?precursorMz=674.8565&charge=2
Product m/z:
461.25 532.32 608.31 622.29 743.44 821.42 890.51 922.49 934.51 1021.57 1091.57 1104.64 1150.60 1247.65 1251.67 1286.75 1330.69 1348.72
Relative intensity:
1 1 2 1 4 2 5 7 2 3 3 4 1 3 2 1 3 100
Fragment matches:
922.49 y7
1021.57 y8
1150.60 y9
1247.65 y10
1348.72 prec
Proposed sequence: TPEVSFDK(+86.04)AIR
P(correct): 35%

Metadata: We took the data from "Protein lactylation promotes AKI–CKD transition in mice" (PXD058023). The sample was taken from Mus musculus. The sample: material: kidney. Digest: trypsin. Tandem mass spectra were obtained on timsTOF Pro. Peaks come from MaxQuant's processed lists, in which most multiply charged fragments are given as 1+.